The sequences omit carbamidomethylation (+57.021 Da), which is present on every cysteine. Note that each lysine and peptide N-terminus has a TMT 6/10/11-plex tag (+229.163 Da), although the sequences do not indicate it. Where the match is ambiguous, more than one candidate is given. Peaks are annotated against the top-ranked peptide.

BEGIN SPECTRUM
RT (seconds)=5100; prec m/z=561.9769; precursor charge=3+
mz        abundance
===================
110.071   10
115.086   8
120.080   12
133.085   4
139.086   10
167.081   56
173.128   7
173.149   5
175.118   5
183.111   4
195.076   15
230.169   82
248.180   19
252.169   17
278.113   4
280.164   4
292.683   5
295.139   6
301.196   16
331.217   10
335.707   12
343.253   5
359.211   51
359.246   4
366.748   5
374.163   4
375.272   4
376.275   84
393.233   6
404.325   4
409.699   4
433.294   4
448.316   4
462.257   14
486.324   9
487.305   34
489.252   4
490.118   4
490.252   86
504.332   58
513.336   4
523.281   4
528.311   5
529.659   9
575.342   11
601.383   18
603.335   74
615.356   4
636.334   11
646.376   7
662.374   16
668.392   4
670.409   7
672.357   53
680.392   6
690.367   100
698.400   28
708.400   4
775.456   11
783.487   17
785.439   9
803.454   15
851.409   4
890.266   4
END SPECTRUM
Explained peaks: 690.367: b4 | 490.252: b2 | 376.275: y1 | 230.169: whole tag | 603.335: b3 | 504.332: y2 | 672.357: b4-H2O | 359.211: b1 | 487.305: y2-NH3 | 601.383: y3 | 783.487: y5-H3PO4 | 301.196: y3^2 | 662.374: a4 | 803.454: b5 | 462.257: a2 | 335.707: y4-H3PO4^2 | 575.342: a3 | 775.456: a5 | 331.217: a1 | 785.439: b5-H2O | 486.324: y2-H2O | 670.409: y4-H3PO4 | 292.683: y3-NH3^2 | 359.246: y1-NH3
Possible sequences: {"EMISLLS[Phospho]PQK": "99%"}
Chemical formula: C66[13C]8H129N14[15N]2O23PS; Precursor error: +0.3 ppm; Explained intensity: 71%; Cleavages seen: 8 of 9; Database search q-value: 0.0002; Source protein: Afadin- and alpha-actinin-binding protein (SSX2IP, Q9Y2D8); Organism: Homo sapiens

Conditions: Sample origin: Homo sapiens. Sample details: strain: HuCCT1; material: biliary tract cancer cells; extract: IMAC phosphopeptide enrichment. For digestion, trypsin was used. Spectra from Q Exactive.